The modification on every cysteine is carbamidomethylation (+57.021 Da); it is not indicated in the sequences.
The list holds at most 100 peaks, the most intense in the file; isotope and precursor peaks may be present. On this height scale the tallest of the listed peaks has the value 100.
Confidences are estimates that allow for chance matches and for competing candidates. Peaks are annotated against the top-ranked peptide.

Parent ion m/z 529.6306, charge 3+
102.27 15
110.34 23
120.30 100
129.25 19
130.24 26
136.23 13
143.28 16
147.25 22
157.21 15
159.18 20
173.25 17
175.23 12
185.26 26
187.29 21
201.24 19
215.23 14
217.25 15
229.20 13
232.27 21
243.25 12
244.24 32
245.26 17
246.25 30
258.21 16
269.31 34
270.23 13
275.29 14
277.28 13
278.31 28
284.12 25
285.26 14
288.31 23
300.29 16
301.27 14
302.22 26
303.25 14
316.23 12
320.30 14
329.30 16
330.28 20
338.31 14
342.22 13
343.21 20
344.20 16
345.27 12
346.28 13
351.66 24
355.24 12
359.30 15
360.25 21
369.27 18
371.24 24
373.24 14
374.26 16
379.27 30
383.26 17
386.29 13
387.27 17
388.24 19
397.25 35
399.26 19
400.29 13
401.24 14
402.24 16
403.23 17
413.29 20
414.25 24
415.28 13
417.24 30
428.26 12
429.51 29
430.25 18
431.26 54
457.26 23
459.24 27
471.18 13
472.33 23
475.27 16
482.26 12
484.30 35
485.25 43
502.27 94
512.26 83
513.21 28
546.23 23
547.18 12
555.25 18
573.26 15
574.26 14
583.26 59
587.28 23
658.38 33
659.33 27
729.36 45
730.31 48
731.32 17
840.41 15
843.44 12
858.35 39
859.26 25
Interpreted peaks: y1 +K (147.25), y3 +GA (275.29), y5 +AE (475.27), y6 +A (546.23), y8 +AL (730.31), y9 +L (843.44), b9^2 (429.51), b11-H2O^2 (512.26), y8 M+1 (731.32)
Proposed sequence: SSTAVNLALALAAEGAK
Reliability: strong
Modifications: none
Elemental formula: C68H119N19O24
Calculated monoisotopic mass: 1585.8675 Da
Cleavages seen: 6 of 16
Observed mass: 1585.870 Da

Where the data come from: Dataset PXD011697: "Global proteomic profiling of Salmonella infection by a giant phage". Origin (species): Salmonella phage SPN3US. The digest was prepared with trypsin. Note that the instrument was Orbitrap Fusion Lumos. Fragment m/z values are accurate only to about 0.5.